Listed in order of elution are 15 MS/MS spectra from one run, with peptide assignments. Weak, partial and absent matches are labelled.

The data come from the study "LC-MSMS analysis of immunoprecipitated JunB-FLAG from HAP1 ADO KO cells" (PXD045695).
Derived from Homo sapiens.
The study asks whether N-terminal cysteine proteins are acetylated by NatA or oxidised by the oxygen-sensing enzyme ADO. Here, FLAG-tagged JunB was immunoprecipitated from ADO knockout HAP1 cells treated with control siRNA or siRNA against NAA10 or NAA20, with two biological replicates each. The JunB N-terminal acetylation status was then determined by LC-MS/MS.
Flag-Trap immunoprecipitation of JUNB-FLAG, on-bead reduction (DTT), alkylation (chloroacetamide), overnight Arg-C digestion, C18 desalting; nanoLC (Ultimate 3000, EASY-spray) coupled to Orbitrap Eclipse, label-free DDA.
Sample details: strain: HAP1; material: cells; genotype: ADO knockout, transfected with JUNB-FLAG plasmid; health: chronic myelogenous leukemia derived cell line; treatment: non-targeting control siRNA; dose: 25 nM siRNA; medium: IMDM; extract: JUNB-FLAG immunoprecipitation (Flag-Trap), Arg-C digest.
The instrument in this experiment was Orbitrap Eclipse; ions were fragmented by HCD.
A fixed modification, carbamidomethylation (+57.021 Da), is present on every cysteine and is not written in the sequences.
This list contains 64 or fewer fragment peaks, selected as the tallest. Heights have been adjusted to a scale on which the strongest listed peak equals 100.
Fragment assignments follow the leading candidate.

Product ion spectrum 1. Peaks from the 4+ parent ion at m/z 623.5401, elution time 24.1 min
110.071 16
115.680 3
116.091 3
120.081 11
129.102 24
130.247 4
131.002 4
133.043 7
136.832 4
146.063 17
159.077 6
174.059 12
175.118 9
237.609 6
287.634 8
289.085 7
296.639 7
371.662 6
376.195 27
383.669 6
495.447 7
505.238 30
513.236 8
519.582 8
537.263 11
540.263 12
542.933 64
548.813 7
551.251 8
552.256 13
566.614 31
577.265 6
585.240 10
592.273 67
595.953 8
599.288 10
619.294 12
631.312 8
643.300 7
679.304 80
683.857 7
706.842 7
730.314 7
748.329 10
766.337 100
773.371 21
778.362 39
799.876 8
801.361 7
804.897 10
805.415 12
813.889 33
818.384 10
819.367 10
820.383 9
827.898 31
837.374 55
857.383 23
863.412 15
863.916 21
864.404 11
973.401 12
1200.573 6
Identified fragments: y1 at 175.118, y3 at 376.195, y4 at 505.238, y5 at 592.273, y5^2 at 296.639, y6 at 679.304, y7 at 766.337, y7^2 at 383.669, y8 at 837.374, y23^3 at 773.371, b1 at 174.059, b2 at 289.085, b6 at 857.383, b15^2 at 778.362, b16^2 at 827.898, b16^3 at 552.256, b17^2 at 863.412, y5-H2O^2 at 287.634, y7-H2O at 748.329, y8-H2O at 819.367, a1 at 146.063, parent-NH3^4 at 619.294, internal TG at 159.077, Imm-H at 110.071, Imm-F at 120.081, b17^2 iso1 at 863.916
Peptide: [Acetyl]-MDFQHRPGGKTGSGGVASSSESNR - 0.99
Modifications: acetylation on the N-terminus | Error: +0.3 ppm | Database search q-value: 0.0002 | From protein: Splicing factor 3A subunit 2 (SF3A2, Q15428) | Observed mass: 2490.131 Da

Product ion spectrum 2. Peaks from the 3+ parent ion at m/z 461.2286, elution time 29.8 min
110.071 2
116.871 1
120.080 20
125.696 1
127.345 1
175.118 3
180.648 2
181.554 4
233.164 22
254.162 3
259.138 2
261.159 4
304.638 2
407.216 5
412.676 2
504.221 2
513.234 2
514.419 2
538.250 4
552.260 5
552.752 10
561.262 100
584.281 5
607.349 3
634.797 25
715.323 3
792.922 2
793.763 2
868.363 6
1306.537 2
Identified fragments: y1 at 175.118, y4 at 538.250, y8 at 868.363, y10^2 at 561.262, y11^2 at 634.797, b2 at 261.159, y2-NH3 at 259.138, y9-NH3^2 at 504.221, y10-H2O^2 at 552.260, y10-NH3^2 at 552.752, a2 at 233.164, internal PR at 254.162, internal PRGSGE at 584.281, Imm-F at 120.080
Peptide: IFPRGSGEMMTR - 0.90
Modifications: none | Error: -0.2 ppm | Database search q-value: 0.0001 | From protein: Dynamin-like GTPase OPA1, mitochondrial (OPA1, O60313) | Observed mass: 1380.664 Da

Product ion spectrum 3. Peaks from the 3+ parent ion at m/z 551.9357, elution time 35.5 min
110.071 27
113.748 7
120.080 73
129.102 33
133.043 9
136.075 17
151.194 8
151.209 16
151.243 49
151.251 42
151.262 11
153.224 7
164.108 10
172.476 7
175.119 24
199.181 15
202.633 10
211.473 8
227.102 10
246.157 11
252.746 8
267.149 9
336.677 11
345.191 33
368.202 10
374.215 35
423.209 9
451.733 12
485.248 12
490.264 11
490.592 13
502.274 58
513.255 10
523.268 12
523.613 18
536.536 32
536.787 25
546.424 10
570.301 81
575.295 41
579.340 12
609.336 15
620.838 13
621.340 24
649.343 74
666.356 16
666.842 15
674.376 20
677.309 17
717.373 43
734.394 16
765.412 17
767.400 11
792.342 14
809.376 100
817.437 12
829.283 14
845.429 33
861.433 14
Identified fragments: y1 at 175.119, y2 at 246.157, y3 at 374.215, y4 at 502.274, y5 at 649.343, y6 at 809.376, b6 at 570.301, b7 at 717.373, b8 at 845.429, y4-NH3 at 485.248, y6-NH3 at 792.342, a8 at 817.437, Imm-F at 120.080, Imm-C(cam) at 133.043
Peptide: GIRGADFQCFQQAR - 0.99
Modifications: only the fixed ones | Error: +0.7 ppm | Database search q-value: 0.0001 | From protein: Collagen alpha-1(XVIII) chain (COL18A1, P39060) | Observed mass: 1652.785 Da

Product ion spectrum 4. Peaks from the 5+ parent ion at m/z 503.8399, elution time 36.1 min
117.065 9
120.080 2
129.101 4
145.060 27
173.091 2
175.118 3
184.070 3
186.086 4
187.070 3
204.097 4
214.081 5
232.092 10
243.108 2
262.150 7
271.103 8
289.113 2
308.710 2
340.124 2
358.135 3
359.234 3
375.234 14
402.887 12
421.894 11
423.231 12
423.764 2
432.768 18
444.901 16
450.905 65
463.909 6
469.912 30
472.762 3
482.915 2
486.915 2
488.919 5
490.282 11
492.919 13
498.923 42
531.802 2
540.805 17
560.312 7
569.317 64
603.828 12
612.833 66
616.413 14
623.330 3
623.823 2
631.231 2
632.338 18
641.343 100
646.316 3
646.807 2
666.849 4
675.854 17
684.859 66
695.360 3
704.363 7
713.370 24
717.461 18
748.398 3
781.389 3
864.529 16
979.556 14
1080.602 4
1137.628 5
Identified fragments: y1 at 175.118, y2 at 262.150, b2 at 186.086, Imm-F at 120.080
Peptide: GQTCVVHYTGMLEDGKKFDSSR - 0.60; or something else - 0.40
Observed mass: 2514.163 Da

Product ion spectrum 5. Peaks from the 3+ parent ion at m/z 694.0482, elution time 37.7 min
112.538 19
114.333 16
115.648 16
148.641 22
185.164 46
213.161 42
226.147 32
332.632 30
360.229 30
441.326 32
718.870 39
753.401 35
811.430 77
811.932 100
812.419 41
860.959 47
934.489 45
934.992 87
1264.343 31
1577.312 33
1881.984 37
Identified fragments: y14^2 at 718.870, y16^2 at 811.430, y17^2 at 860.959, y18^2 at 934.489, b2 at 213.161, b3 at 360.229, b15^2 at 753.401, a2 at 185.164, y16^2 iso1 at 811.932, y18^2 iso1 at 934.992
Peptide: VLFVGKGNGPHDNGIIVSTR - 0.90
Modifications: none | Error: +0.1 ppm | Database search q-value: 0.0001 | From protein: Plexin-B2 (PLXNB2, O15031) | Observed mass: 2079.123 Da

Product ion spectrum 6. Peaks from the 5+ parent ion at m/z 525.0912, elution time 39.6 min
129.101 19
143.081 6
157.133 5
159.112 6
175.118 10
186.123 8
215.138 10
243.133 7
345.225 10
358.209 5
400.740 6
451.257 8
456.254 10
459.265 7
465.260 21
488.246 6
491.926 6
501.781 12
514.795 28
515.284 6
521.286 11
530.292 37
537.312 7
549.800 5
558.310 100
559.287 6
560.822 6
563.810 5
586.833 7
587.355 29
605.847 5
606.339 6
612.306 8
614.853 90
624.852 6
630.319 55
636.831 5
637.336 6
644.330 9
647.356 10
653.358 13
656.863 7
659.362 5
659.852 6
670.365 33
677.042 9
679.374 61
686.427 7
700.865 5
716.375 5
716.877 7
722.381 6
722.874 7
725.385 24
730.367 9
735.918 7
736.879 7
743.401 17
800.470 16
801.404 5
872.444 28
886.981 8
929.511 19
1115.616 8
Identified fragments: y1 at 175.118, y3 at 345.225, y5 at 587.355, y8^2 at 451.257, y9^2 at 501.781, y10^2 at 530.292, y11^2 at 586.833, b9^2 at 560.822, b10^2 at 624.852, b12^2 at 725.385, y10-H2O^2 at 521.286, b11-H2O^2 at 659.362, b11-NH3^2 at 659.852, b12-H2O^2 at 716.375, b12-NH3^2 at 716.877
Peptide: KLEEKEHLLQSNIGTGEKELGLR - 0.90
Modifications: none | Error: +0.5 ppm | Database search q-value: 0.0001 | From protein: E3 ubiquitin-protein ligase BRE1A (RNF20, Q5VTR2) | Observed mass: 2620.420 Da
Apparently also in the isolation window: AAGKSGSALELSVENVKNGIR [z=4] - b2 at 143.081, y4 at 459.265, b8 at 630.319, y6 at 686.427, b9 at 743.401, y7 at 800.470, b10 at 872.444, y8 at 929.511, y10 at 1115.616

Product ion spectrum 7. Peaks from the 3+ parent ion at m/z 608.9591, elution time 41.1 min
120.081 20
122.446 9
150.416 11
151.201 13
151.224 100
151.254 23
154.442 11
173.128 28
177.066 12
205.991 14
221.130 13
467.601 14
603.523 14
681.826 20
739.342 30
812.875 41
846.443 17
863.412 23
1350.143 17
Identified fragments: y7 at 846.443, y12^2 at 681.826, y13^2 at 739.342, y14^2 at 812.875, y15^2 at 863.412, a2 at 173.128, Imm-F at 120.081
Peptide: VTFDAEAMNKESPMVR - 0.90
Modifications: none | Error: +0.5 ppm | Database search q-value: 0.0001 | From protein: Telomerase-binding protein EST1A (SMG6, Q86US8) | Observed mass: 1823.855 Da

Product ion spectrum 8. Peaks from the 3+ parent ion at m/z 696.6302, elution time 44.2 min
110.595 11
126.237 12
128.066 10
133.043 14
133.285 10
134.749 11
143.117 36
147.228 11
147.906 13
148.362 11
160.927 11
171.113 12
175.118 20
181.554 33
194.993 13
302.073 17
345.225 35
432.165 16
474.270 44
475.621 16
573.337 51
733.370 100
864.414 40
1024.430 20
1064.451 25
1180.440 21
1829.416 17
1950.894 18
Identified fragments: y1 at 175.118, y3 at 345.225, y4 at 474.270, y5 at 573.337, y6 at 733.370, y7 at 864.414, y8 at 1024.430, b2 at 171.113, b9 at 1064.451, a2 at 143.117, Imm-C(cam) at 133.043
Peptide: GLNNKCFDDCMCVEGLR - 0.99
Modifications: only the fixed ones | Error: -0.2 ppm | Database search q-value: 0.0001 | From protein: Draxin (DRAXIN, Q8NBI3) | Observed mass: 2086.869 Da

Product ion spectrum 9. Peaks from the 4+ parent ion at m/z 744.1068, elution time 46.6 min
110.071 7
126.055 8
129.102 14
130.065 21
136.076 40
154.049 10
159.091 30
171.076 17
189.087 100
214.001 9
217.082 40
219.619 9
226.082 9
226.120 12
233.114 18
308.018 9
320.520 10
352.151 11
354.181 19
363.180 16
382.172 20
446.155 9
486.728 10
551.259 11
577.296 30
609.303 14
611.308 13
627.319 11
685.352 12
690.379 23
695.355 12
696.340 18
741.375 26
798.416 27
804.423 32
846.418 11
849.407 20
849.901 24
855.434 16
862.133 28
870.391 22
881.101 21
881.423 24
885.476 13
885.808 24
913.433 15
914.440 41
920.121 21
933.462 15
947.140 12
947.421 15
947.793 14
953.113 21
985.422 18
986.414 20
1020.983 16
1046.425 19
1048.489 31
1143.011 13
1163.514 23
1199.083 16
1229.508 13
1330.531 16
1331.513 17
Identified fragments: y2 at 233.114, y5 at 577.296, y6 at 690.379, y7 at 804.423, y8 at 933.462, y9 at 1048.489, y10 at 1163.514, b2 at 217.082, b14^2 at 849.407, b17^2 at 1020.983, b20^2 at 1199.083, b23^3 at 914.440, a2 at 189.087, internal PQH at 363.180, Imm-H at 110.071, b14^2 iso1 at 849.901
Peptide: SEPQHPKEKPFMFNLDDENIRTSDV - 0.90
Modifications: none | Error: +0.2 ppm | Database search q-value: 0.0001 | From protein: Pleckstrin homology domain-containing family A member 2 (PLEKHA2, Q9HB19) | Observed mass: 2972.398 Da

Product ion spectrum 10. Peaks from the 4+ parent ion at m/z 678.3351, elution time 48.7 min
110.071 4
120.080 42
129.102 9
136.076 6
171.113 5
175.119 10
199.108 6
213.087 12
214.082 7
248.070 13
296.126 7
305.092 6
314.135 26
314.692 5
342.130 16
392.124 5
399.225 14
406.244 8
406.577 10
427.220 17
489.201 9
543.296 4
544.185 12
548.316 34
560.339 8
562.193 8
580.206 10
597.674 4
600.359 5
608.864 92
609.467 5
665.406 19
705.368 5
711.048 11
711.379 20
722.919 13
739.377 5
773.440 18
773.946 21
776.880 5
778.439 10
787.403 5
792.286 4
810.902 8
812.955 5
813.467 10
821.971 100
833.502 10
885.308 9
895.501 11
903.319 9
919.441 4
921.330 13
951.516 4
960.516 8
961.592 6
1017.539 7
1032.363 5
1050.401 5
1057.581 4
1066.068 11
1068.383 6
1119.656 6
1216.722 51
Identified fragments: y1 at 175.119, y7 at 833.502, y8 at 961.592, y10 at 1119.656, y10^2 at 560.339, y11 at 1216.722, y11^2 at 608.864, y11^3 at 406.244, y12^2 at 665.406, y13^2 at 722.919, y14^2 at 773.440, y15^2 at 821.971, y15^3 at 548.316, y16^2 at 895.501, y18^2 at 1017.539, y19^2 at 1066.068, y19^3 at 711.048, b2 at 248.070, b3 at 305.092, b4 at 392.124, b6 at 580.206, b8 at 792.286, b9 at 921.330, y17-NH3^2 at 951.516, b6-H2O at 562.193, b9-H2O at 903.319, internal TP-CO at 171.113, internal TP at 199.108, internal PD at 213.087, internal TPD-H2O at 296.126, internal TPD at 314.135, internal PDE at 342.130, internal PTDI at 427.220, internal PDEF at 489.201, Imm-F at 120.080, y11^3 iso1 at 406.577, y19^3 iso1 at 711.379, y14^2 iso1 at 773.946
Peptide: SCGSSTPDEFPTDIPGTKGNFKLVR - 0.99
Modifications: only the fixed ones | Error: +1.6 ppm | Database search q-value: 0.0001 | From protein: Eukaryotic translation initiation factor 2 subunit 3 (EIF2S3, P41091) | Observed mass: 2709.311 Da

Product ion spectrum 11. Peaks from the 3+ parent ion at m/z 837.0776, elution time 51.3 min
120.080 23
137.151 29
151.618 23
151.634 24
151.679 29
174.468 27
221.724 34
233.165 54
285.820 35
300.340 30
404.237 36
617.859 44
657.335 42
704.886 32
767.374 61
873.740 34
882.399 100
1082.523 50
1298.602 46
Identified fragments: y6 at 767.374, y7 at 882.399, y9 at 1082.523, y11 at 1298.602, a2 at 233.165, Imm-F at 120.080
Peptide: LFLDHDKTLQTDSIDSFETQR - 0.60; or something else - 0.40
Observed mass: 2508.211 Da

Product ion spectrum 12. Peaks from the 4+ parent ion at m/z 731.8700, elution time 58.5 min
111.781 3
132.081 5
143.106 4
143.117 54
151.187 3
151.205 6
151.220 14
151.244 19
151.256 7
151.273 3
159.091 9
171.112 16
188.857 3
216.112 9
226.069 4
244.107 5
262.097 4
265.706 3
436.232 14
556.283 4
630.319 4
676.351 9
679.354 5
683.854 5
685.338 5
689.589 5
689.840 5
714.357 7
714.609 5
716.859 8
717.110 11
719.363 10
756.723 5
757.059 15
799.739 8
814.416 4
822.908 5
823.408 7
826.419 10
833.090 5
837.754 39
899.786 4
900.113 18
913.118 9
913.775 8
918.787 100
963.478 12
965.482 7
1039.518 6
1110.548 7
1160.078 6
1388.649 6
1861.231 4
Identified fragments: y3 at 436.232, y5 at 679.354, y6 at 826.419, y7 at 963.478, y8 at 1110.548, y10^2 at 683.854, y18^3 at 756.723, y19^3 at 799.739, y20^3 at 837.754, y21^3 at 899.786, y22^3 at 918.787, b2 at 171.112, a2 at 143.117, internal GW-CO at 216.112, internal GW at 244.107, Imm-W at 159.091
Peptide: AVGWNELEGRDAIFKQFHFKDFNR - 0.90
Modifications: none | Error: -0.3 ppm | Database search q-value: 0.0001 | From protein: Pterin-4-alpha-carbinolamine dehydratase (PCBD1, P61457) | Observed mass: 2923.451 Da

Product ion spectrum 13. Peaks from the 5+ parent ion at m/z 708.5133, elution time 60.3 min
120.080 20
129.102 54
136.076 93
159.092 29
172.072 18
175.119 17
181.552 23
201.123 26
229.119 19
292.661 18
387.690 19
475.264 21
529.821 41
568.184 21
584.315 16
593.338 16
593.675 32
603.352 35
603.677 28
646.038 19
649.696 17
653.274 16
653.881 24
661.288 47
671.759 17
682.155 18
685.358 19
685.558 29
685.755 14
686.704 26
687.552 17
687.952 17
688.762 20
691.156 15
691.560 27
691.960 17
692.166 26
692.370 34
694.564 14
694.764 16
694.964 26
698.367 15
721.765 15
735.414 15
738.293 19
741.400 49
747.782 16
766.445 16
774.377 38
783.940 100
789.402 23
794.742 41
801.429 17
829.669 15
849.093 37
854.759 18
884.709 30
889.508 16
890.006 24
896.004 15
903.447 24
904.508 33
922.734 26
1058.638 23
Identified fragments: y12^2 at 747.782, y23^3 at 884.709, b6 at 661.288, b7 at 774.377, b7^2 at 387.690, Imm-F at 120.080, Imm-Y at 136.076, Imm-W at 159.092
Peptide: HHGTPMLLDGVKCVGAELEYDSEHSDWHGFD - 0.60; or something else - 0.40
Observed mass: 3537.530 Da

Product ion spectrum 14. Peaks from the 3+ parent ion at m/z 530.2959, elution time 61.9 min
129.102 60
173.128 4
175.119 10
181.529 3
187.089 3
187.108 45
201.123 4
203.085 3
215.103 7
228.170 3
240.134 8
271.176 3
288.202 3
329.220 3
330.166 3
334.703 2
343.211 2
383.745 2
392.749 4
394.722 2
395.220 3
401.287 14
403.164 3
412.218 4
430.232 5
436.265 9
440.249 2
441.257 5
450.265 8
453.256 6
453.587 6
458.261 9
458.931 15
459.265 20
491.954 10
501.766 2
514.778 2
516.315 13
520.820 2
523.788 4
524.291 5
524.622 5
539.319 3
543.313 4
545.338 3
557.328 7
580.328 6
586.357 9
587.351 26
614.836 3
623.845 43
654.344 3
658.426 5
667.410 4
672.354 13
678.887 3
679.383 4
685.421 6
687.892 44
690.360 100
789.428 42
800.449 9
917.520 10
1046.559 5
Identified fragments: y1 at 175.119, y4 at 545.338, y6^2 at 394.722, y10^2 at 623.845, b2 at 228.170, y10-H2O^2 at 614.836, y11-H2O^2 at 672.354, parent-H2O^3 at 524.291, parent-NH3^3 at 524.622
Peptide: VKDLLTMNEELKR - 0.55; or something else - 0.45
Observed mass: 1587.866 Da

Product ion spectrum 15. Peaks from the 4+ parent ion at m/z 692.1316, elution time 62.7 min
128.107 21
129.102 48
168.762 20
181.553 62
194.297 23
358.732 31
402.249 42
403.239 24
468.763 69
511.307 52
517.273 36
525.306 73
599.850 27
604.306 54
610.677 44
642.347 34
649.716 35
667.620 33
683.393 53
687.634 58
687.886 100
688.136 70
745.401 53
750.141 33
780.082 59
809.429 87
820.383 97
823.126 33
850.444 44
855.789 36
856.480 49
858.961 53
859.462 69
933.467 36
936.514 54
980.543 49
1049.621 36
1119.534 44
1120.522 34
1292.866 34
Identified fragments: y3 at 402.249, y4 at 517.273, y5 at 604.306, y7 at 820.383, y8 at 933.467, y10 at 1119.534, y14^2 at 809.429, y15^2 at 858.961, y16^3 at 610.677, y20^3 at 780.082, b8 at 936.514, b8^2 at 468.763, b9^2 at 525.306, y15-NH3^2 at 850.444, parent-H2O^4 at 687.634, parent-NH3^4 at 687.886, parent-NH3^4 iso1 at 688.136, y15^2 iso1 at 859.462
Peptide: VTVKHLEEIVEKLKGELESSDQVR - 0.90
Modifications: none | Error: +0.1 ppm | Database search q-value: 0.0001 | From protein: Ribosome-binding protein 1 (RRBP1, Q9P2E9) | Observed mass: 2764.497 Da